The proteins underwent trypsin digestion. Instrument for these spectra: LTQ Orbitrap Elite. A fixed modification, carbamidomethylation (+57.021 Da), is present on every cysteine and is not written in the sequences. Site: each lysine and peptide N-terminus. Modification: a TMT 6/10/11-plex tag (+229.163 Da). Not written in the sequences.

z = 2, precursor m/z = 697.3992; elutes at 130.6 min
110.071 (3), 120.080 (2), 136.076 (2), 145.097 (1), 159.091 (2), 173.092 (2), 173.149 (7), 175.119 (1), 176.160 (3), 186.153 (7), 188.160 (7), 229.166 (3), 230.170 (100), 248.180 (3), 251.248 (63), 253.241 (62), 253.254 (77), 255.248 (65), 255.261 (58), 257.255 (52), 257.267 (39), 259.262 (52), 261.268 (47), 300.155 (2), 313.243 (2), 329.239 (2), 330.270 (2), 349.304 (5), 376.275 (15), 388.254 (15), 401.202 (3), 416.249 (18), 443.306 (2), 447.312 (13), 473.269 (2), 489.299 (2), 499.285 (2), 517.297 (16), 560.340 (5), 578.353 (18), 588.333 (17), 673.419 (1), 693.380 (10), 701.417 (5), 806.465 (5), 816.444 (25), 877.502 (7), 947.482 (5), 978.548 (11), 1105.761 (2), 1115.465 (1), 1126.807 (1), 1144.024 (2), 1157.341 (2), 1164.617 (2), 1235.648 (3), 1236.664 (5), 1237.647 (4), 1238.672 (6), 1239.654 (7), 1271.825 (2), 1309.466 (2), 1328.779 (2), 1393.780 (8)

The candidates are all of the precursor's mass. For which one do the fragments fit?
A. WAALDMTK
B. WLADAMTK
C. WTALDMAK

Candidate C. b and y ions matched to peaks: 3 for A, 3 for B and 13 for C.

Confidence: firm, 99%
Peak assignments: immonium W = 159.091 | intact tag = 230.170 | internal-ALD = 300.155 | y1+ = 376.275 | a1+ = 388.254 | internal-TALD = 401.202 | b1+ = 416.249 | y2+ = 447.312 | a2+ = 489.299 | b2-H2O+ = 499.285 | b2+ = 517.297 | a3+ = 560.340 | y3+ = 578.353 | b3+ = 588.333 | a4+ = 673.419 | y4+ = 693.380 | b4+ = 701.417 | y5+ = 806.465 | b5+ = 816.444 | y6+ = 877.502 | b6+ = 947.482 | y7+ = 978.548